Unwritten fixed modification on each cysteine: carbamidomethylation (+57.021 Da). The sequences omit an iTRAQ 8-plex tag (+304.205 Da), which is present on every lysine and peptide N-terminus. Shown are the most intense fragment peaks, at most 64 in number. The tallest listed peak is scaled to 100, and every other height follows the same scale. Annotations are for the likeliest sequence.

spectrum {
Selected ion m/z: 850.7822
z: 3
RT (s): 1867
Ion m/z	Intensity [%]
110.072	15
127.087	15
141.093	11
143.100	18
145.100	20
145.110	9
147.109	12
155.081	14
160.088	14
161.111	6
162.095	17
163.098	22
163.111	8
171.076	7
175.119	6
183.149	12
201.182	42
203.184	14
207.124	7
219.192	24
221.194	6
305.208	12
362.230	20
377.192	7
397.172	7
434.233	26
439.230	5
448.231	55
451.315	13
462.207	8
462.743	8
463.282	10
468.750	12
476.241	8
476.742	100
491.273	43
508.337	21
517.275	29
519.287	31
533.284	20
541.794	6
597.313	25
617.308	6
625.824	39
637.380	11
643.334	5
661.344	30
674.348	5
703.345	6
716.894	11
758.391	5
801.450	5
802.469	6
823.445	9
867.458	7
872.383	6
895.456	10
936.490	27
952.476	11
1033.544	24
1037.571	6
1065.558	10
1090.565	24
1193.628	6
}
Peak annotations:
y1 +K	451.32
y2 +G	508.34
y3 +E	637.38
y5 +GE	823.45
y6 +P[Oxidation]	936.49
y6^2	468.75
y7 +P	1033.54
y7^2	517.28
y8 +G	1090.57
b1 +G	362.23
b2 +E	491.27
b4 +P[Oxidation]G	661.34
b5 +P	758.39
b6 +H	895.46
b6^2	448.23
b7 +G	952.48
b7^2	476.74
b8 +I	1065.56
b8^2	533.28
b9 +Q	1193.63
b9^2	597.31
b10^2 +G	625.82
b11^2 +P	674.35
b4-18	643.33
b6-18^2	439.23
b10-17^2	617.31
a2	463.28
a6	867.46
a8	1037.57
int. GP-28	127.09
int. GP	155.08
int. P[Oxidation]G	171.08
int. EP[Oxidation]GP	397.17
int. P[Oxidation]GPHG	462.21
Imm-H	110.07
Candidates:
1. GEP[Oxidation]GPHGIQGPIGPP[Oxidation]GEEGK | 75%
2. another sequence or form | 25%
Neutral mass: 2549.325 Da

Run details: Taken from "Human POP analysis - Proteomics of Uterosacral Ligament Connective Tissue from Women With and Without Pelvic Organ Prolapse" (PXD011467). Sample origin: Homo sapiens. Recorded for this sample: material: uterosacral ligament connective tissue. enzyme=trypsin. The spectra were recorded on Q Exactive.